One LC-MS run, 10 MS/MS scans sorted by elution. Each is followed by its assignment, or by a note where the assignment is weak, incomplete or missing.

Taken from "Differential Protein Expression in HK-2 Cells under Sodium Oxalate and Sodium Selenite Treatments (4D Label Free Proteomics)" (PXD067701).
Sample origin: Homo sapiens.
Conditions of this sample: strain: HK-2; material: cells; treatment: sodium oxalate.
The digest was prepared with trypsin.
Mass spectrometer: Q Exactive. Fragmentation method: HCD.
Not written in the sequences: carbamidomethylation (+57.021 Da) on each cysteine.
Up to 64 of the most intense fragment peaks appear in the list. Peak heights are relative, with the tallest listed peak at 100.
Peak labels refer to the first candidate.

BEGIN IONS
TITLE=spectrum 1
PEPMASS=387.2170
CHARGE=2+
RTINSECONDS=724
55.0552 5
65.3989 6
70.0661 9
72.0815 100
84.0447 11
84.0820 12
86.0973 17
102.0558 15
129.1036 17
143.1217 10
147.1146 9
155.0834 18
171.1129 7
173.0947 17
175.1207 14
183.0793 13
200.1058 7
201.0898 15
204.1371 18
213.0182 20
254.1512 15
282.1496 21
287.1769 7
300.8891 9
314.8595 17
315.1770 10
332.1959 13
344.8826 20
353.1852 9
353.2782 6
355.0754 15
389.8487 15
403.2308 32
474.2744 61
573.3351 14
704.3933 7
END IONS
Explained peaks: 147.1146 is y1 | 204.1371 is y2 | 332.1959 is y3 | 403.2308 is y4 | 474.2744 is y5 | 573.3351 is y6 | 287.1769 is y6^2 | 201.0898 is b2 | 129.1036 is y1-H2O | 183.0793 is b2-H2O | 282.1496 is b3-H2O | 353.1852 is b4-H2O | 102.0558 is a1 | 173.0947 is a2 | 200.1058 is int(AQ) | 72.0815 is immonium V | 84.0447 is immonium E-H2O | 84.0820 is immonium K-NH3
Proposed peptides:
- EAVAAQGK: confident, 99%
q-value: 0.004

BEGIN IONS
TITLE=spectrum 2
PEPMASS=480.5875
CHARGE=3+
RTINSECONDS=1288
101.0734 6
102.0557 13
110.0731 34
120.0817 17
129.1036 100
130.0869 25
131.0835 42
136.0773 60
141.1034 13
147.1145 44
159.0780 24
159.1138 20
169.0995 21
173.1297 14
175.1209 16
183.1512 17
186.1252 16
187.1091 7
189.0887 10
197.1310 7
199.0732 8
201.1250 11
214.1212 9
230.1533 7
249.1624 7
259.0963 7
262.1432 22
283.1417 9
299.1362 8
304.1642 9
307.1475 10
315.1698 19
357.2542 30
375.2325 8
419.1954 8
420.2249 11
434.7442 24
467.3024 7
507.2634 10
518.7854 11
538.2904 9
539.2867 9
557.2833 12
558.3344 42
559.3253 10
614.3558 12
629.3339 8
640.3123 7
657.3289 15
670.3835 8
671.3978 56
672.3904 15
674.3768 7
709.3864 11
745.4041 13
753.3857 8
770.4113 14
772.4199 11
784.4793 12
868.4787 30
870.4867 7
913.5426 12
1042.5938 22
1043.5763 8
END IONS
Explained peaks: 147.1145 is y1 | 420.2249 is y3 | 557.2833 is y4 | 670.3835 is y5 | 868.4787 is y7 | 434.7442 is y7^2 | 518.7854 is y9^2 | 159.0780 is b2 | 129.1036 is y1-H2O | 130.0869 is y1-NH3 | 539.2867 is y4-H2O | 299.1362 is b4-H2O | 131.0835 is a2 | 110.0731 is immonium H
Proposed peptides:
- SATGSPAPTIHWSK: fairly confident, 90%
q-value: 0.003 | Protein: Basement membrane-specific heparan sulfate proteoglycan core protein (HSPG2, P98160)

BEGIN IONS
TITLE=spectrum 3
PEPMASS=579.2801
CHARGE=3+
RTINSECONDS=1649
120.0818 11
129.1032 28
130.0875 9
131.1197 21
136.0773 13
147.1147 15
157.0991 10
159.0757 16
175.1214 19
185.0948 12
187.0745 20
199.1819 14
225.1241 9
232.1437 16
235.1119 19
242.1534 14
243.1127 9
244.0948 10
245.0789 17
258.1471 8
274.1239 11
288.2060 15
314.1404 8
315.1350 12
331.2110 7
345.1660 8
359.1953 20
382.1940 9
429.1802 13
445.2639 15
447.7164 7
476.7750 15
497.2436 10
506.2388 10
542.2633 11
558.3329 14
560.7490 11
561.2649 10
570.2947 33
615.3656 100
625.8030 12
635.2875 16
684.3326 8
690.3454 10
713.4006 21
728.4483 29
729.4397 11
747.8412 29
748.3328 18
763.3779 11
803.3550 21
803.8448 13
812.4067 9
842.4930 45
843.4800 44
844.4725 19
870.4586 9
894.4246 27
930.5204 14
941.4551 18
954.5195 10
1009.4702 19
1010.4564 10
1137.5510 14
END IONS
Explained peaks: 175.1214 is y1 | 506.2388 is y4 | 635.2875 is y5 | 763.3779 is y6 | 382.1940 is y6^2 | 894.4246 is y7 | 447.7164 is y7^2 | 1009.4702 is y8 | 625.8030 is y10^2 | 747.8412 is y12^2 | 242.1534 is b2 | 560.7490 is y9-NH3^2 | 803.3550 is y13-NH3^2 | 225.1241 is b2-NH3 | 542.2633 is b9-H2O^2
Proposed peptides:
- LQDEIQN(deam)MKEEMAR: fairly confident, 95%
Protein: Vimentin (VIM, P08670)

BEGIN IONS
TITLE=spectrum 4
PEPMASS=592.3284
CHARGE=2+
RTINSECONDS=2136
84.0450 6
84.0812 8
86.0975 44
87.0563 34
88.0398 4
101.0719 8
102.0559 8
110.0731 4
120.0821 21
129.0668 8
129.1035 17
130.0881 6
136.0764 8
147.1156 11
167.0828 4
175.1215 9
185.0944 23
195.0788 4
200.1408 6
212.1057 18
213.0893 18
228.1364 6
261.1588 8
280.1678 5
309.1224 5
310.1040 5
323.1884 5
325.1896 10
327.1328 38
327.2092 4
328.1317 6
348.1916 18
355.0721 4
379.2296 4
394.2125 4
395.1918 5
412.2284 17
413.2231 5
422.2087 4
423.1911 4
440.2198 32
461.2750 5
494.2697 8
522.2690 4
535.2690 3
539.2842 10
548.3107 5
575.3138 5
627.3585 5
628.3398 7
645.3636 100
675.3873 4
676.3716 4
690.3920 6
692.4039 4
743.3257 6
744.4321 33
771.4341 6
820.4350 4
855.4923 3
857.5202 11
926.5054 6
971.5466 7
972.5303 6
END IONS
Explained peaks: 147.1156 is y1 | 261.1588 is y2 | 348.1916 is y3 | 461.2750 is y4 | 548.3107 is y5 | 645.3636 is y6 | 323.1884 is y6^2 | 744.4321 is y7 | 857.5202 is y8 | 213.0893 is b2 | 327.1328 is b3 | 440.2198 is b4 | 539.2842 is b5 | 129.1035 is y1-H2O | 130.0881 is y1-NH3 | 627.3585 is y6-H2O | 628.3398 is y6-NH3 | 195.0788 is b2-H2O | 309.1224 is b3-H2O | 310.1040 is b3-NH3 | 422.2087 is b4-H2O | 423.1911 is b4-NH3 | 522.2690 is b5-NH3 | 88.0398 is a1 | 185.0944 is a2 | 200.1408 is int(NL-CO) | 212.1057 is int(PN) | 228.1364 is int(NL) | 325.1896 is int(PNL) | 327.2092 is int(NLV) | 84.0812 is immonium K-NH3 | 86.0975 is immonium L/I | 87.0563 is immonium N
Proposed peptides:
- DPNLVPSISNK: confident, 99%
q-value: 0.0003 | Protein: Cytochrome c oxidase subunit 5B, mitochondrial (COX5B, P10606)

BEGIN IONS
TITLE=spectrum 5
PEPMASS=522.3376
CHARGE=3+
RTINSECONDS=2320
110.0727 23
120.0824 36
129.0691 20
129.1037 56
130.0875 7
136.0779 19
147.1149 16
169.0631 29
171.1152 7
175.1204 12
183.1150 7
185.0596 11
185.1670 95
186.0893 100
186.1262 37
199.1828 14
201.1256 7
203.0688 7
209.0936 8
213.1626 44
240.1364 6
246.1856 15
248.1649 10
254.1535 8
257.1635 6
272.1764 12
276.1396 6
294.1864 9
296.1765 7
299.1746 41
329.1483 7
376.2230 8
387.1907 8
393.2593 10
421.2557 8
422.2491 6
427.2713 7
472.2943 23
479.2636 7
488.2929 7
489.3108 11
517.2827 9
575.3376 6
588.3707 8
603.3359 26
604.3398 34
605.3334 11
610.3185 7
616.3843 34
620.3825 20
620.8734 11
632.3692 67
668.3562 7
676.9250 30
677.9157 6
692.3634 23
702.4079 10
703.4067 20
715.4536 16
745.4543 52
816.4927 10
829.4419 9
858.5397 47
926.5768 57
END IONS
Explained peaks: 147.1149 is y1 | 248.1649 is y2 | 376.2230 is y3 | 489.3108 is y4 | 588.3707 is y5 | 926.5768 is y9 | 620.3825 is y13^2 | 676.9250 is y14^2 | 213.1626 is b2 | 129.1037 is y1-H2O | 130.0875 is y1-NH3 | 185.1670 is a2 | 186.0893 is int(GAG) | 240.1364 is int(PAA) | 257.1635 is int(AGK) | 299.1746 is int(IGAG)
Proposed peptides:
- VIIGAGKPAAVVLQTK: confident, 99%
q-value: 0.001 | Protein: Neutral alpha-glucosidase AB (GANAB, Q14697)

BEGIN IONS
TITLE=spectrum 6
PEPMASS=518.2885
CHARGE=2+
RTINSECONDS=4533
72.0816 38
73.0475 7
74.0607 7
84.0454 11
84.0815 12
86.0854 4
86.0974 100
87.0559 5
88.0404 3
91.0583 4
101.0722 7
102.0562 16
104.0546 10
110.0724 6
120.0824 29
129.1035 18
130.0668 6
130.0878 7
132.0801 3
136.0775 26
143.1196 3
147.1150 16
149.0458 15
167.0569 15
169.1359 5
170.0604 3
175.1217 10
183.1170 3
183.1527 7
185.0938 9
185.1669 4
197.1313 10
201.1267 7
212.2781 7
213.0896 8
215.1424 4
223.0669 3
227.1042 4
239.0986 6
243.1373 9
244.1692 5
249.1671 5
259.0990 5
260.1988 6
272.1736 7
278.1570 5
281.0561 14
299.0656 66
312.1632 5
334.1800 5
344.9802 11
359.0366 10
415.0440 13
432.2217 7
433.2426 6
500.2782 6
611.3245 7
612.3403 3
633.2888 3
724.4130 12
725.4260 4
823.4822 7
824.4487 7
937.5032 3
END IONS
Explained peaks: 147.1150 is y1 | 278.1570 is y2 | 611.3245 is y5 | 724.4130 is y6 | 823.4822 is y7 | 213.0896 is b2 | 312.1632 is b3 | 129.1035 is y1-H2O | 130.0878 is y1-NH3 | 88.0404 is a1 | 185.0938 is a2 | 334.1800 is int(LGY) | 72.0816 is immonium V | 84.0815 is immonium K-NH3 | 86.0974 is immonium L/I | 104.0546 is immonium M | 136.0775 is immonium Y
Proposed peptides:
- DPVLGYLMK: leaning, 80%

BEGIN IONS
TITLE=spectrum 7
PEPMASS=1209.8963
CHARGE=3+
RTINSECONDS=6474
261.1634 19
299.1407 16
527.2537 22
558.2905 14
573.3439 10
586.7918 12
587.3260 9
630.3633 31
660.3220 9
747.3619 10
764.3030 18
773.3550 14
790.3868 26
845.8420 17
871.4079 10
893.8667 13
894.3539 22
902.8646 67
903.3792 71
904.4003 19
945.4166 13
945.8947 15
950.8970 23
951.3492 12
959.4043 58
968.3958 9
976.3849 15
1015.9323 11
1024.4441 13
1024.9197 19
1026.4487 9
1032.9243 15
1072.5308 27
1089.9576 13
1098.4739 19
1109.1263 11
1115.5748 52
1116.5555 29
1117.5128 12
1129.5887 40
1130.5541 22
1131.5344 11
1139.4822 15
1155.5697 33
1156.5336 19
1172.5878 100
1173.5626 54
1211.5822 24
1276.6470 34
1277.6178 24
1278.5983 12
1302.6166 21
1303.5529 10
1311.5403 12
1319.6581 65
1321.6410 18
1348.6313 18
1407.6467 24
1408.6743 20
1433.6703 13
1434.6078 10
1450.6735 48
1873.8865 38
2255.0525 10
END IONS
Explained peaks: 573.3439 is y5 | 630.3633 is y6 | 790.3868 is y7 | 1115.5748 is y10 | 558.2905 is y10^2 | 1172.5878 is y11 | 586.7918 is y11^2 | 1319.6581 is y12 | 660.3220 is y12^2 | 1450.6735 is y13 | 261.1634 is b2 | 1131.5344 is b10 | 1032.9243 is b18^2 | 773.3550 is y7-NH3 | 1155.5697 is y11-NH3 | 1302.6166 is y12-NH3 | 1433.6703 is y13-NH3 | 1024.4441 is b18-NH3^2
Proposed peptides:
- LFPNSLDQTDMHGDSEYNIMFGPDICGPGTK(carb)K: doubtful, 35%

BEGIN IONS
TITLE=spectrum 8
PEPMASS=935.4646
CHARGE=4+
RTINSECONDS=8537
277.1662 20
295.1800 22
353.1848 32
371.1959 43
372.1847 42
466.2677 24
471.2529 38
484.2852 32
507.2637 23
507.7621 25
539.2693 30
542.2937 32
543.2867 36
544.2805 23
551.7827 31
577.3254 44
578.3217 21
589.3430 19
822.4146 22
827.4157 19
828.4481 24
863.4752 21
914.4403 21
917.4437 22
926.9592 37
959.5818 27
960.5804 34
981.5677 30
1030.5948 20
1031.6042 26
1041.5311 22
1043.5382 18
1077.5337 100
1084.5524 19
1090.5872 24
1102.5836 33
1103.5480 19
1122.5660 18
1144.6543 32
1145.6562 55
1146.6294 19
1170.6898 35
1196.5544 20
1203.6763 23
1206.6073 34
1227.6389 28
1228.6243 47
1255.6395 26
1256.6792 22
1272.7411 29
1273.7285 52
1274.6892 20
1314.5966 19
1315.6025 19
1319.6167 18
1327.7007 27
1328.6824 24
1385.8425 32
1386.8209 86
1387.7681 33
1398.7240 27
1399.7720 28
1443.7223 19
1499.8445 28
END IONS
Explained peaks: -
Proposed peptides: no reliable match

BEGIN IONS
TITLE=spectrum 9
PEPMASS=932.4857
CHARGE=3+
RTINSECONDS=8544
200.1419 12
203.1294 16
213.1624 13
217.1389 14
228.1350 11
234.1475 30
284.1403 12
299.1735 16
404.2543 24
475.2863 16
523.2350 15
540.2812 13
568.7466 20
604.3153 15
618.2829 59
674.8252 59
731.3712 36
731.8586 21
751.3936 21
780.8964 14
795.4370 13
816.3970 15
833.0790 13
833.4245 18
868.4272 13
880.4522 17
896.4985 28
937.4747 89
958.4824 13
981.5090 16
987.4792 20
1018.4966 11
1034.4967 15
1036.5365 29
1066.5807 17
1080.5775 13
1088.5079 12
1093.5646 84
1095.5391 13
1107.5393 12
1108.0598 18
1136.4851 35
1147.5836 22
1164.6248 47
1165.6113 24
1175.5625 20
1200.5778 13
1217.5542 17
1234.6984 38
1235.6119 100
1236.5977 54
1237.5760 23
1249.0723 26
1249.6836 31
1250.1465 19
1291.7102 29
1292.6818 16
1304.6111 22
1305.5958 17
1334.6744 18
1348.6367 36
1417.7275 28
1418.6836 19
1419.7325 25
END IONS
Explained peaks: 234.1475 is y2 | 404.2543 is y4 | 475.2863 is y5 | 751.3936 is y7 | 880.4522 is y8 | 937.4747 is y9 | 1036.5365 is y10 | 1093.5646 is y11 | 1136.4851 is b11 | 1348.6367 is b13 | 1147.5836 is y12-NH3 | 1217.5542 is b12-H2O | 217.1389 is a2 | 228.1350 is int(AGV) | 299.1735 is int(VAAG)
Proposed peptides:
- MITGTSQADCAVLIVAAGVGEFEAGISK: fairly confident, 90%
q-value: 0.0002

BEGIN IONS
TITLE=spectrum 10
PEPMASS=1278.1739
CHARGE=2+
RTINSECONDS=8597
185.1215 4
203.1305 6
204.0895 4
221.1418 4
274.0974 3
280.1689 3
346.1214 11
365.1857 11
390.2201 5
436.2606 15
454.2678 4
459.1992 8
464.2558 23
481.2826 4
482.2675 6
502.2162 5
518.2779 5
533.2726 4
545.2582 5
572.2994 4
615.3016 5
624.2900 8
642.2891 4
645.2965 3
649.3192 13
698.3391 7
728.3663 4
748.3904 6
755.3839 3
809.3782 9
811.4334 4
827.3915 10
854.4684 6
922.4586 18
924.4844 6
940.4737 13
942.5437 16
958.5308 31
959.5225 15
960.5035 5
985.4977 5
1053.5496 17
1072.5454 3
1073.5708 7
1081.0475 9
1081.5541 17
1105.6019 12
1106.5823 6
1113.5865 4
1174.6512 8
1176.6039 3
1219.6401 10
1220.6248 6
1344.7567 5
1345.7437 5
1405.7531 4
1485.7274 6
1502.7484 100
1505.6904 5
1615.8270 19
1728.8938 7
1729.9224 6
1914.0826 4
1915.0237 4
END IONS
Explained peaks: 390.2201 is y3 | 518.2779 is y4 | 649.3192 is y5 | 748.3904 is y6 | 958.5308 is y8 | 1105.6019 is y9 | 1219.6401 is y10 | 482.2675 is b5 | 642.2891 is b6 | 827.3915 is b8 | 940.4737 is b9 | 1053.5496 is b10 | 1485.7274 is y12-NH3 | 365.1857 is b4-H2O | 464.2558 is b5-H2O | 624.2900 is b6-H2O | 809.3782 is b8-H2O | 922.4586 is b9-H2O | 454.2678 is a5 | 346.1214 is int(CGQ) | 545.2582 is int(PWNF)
Proposed peptides:
- EPVGVCGQIIPWNFPLVMQGWK: confident, 99%
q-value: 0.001 | Protein: Aldehyde dehydrogenase X, mitochondrial (ALDH1B1, P30837)